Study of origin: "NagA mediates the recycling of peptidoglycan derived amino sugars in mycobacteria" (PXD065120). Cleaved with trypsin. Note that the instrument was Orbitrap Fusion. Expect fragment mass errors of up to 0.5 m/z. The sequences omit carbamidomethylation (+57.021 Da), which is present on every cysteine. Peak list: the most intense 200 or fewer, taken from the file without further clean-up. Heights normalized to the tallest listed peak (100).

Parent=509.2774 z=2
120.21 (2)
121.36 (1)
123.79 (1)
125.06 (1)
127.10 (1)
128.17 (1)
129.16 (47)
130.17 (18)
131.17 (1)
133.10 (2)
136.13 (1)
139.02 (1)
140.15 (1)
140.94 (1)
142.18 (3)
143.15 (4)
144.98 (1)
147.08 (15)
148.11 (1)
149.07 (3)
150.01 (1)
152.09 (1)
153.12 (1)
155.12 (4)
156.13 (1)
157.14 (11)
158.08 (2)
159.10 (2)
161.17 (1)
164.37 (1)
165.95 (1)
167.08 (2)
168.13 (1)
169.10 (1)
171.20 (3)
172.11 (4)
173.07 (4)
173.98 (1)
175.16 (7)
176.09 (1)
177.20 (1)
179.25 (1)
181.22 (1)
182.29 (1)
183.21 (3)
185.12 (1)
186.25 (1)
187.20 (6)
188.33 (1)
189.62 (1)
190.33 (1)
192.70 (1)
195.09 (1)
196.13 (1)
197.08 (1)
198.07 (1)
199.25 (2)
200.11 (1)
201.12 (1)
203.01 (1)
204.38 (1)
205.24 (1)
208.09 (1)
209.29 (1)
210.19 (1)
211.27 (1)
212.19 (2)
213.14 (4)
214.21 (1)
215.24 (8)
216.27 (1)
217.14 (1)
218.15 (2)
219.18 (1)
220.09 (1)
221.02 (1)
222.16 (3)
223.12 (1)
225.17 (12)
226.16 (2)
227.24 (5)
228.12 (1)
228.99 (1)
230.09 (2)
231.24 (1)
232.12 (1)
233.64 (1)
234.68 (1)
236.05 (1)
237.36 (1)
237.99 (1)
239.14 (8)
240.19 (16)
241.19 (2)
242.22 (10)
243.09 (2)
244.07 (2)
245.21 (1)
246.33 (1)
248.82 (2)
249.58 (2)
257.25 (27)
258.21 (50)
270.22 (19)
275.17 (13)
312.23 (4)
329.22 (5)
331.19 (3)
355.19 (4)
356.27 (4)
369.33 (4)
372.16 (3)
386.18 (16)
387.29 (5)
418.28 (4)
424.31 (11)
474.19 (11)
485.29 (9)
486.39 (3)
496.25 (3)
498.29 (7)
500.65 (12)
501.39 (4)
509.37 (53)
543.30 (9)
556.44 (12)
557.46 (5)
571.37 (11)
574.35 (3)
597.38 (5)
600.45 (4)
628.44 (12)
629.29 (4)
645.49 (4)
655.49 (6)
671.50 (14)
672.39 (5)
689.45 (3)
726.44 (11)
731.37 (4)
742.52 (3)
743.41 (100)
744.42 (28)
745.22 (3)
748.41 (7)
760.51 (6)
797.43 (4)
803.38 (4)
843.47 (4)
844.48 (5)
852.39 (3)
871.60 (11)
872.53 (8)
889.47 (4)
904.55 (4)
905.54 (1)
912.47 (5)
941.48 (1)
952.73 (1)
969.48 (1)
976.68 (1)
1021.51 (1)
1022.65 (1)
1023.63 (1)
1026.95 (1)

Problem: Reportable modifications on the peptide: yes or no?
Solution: No, there is none to report.

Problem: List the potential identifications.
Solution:
1) RLPGFGDQK	very strong, 99%

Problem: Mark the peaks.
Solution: 129.16 is a1, 147.08 is y1, 215.24 is y4-H2O²⁺, 242.22 is a2, 257.25 is y2-H2O, 258.21 is y2-NH3, 270.22 is b2, 275.17 is y2, 424.31 is b4, 571.37 is b5, 628.44 is b6, 629.29 is b6+i, 726.44 is b7-NH3, 731.37 is y7-NH3, 743.41 is b7, 744.42 is b7+i, 748.41 is y7, 844.48 is y8-NH3, 871.60 is b8